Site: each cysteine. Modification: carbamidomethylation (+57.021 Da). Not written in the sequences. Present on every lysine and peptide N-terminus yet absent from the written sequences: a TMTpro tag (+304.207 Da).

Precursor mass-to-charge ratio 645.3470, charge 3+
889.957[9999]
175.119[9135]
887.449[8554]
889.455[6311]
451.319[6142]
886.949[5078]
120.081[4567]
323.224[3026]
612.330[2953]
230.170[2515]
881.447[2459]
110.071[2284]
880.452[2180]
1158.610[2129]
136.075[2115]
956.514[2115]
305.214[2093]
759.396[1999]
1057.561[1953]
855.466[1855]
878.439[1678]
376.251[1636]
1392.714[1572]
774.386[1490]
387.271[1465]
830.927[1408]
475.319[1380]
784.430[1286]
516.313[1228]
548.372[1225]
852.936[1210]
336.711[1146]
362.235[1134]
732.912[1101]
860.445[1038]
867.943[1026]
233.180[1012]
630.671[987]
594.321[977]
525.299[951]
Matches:
- GYSFTTTAEREIVR (0.99)
Mods: only the fixed ones | Elemental formula: C79[13C]7H137N21[15N]2O27 | Precursor mass error: -2.0 ppm | Matched intensity: 43% | Cleavages seen: 10 of 13 | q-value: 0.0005 | Measured neutral mass: 1933.019 Da
Identified fragments: [(120.081, "imm(F)"), (136.075, "imm(Y)"), (175.119, "y1+"), (305.214, "tag ion"), (336.711, "y5++"), (362.235, "b1+"), (387.271, "y3+"), (516.313, "y4+"), (525.299, "b2+"), (594.321, "b3-H2O+"), (612.330, "b3+"), (759.396, "b4+"), (774.386, "b11++"), (784.430, "y6-NH3+"), (830.927, "b12++"), (855.466, "y7-NH3+"), (860.445, "b5+"), (956.514, "y8-NH3+"), (1057.561, "y9-NH3+"), (1158.610, "y10-NH3+"), (1392.714, "y12-NH3+")]

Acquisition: Derived from Homo sapiens. The digest was prepared with trypsin. Spectra from Orbitrap Exploris 480, fragmentation method HCD.